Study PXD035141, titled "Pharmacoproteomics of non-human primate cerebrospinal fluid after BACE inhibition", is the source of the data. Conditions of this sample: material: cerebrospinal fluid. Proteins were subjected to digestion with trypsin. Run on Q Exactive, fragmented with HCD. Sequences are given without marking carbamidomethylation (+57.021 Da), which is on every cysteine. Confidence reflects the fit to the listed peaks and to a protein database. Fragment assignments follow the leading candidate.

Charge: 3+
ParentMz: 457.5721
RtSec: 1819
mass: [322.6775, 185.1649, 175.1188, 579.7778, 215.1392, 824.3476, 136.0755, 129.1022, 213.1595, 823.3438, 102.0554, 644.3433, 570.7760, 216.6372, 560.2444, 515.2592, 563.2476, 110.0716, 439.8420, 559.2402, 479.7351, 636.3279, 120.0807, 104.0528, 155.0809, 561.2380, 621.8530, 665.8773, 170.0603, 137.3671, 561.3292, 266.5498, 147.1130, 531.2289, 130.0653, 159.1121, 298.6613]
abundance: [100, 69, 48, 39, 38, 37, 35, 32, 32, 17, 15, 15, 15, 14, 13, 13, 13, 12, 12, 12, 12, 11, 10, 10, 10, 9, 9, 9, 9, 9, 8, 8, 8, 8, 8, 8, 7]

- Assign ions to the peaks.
  175.1188: y1
216.6372: y3(2+)
644.3433: y5
322.6775: y5(2+)
479.7351: y9(2+)
515.2592: y10(2+)
579.7778: y11(2+)
213.1595: b2
570.7760: y11-H2O(2+)
185.1649: a2
102.0554: immonium E

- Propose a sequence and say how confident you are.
  VLEAAGADPDTRR
Confidence in the match: near certain, 99%

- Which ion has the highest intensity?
  That's y5(2+) at m/z 322.6775, in other words the last 5 residues (PDTRR), charge 2+.

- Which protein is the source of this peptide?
  Contactin-associated protein-like 3 (LOC711939, A0A5F8AJF9), residues 1146 to 1158.

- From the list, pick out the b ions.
  b2.

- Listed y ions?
  y1, y3, y5, y9, y10 and y11.